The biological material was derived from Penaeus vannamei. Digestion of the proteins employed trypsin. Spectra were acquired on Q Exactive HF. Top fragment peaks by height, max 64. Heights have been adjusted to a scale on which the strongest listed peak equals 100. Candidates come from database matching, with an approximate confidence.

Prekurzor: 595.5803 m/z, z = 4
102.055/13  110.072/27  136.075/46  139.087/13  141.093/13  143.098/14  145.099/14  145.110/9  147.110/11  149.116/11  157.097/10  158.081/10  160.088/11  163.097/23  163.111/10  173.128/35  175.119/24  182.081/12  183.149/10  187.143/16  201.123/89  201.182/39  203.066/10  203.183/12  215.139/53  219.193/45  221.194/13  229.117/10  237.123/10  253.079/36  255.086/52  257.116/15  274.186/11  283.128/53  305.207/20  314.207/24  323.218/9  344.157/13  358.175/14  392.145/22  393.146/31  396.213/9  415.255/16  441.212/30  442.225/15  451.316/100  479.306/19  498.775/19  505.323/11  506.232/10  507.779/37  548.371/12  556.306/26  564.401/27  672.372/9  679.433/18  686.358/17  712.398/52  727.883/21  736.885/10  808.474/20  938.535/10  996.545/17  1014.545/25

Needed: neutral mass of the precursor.
2378.292 Da [(m/z − 1.00728) × 4].

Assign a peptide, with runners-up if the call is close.
EHK(+304.21)DSLPPYTVEDLK(+304.21)
Match confidence: confident

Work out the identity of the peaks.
[(102.055, "a1"), (110.072, "immonium H"), (136.075, "immonium Y"), (274.186, "y2-NH3++"), (358.175, "internal-PPY"), (442.225, "b5-H2O++"), (451.316, "y1"), (498.775, "b6-H2O++"), (507.779, "b6++"), (556.306, "b7++"), (564.401, "y2"), (679.433, "y3"), (686.358, "b9++"), (727.883, "b10-H2O++"), (736.885, "b10++"), (808.474, "y4"), (996.545, "b6-H2O"), (1014.545, "b6")]

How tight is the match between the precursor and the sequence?
-0.9 ppm, based on a calculated m/z of 595.5809.

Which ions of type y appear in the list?
y1, y2, y3 and y4.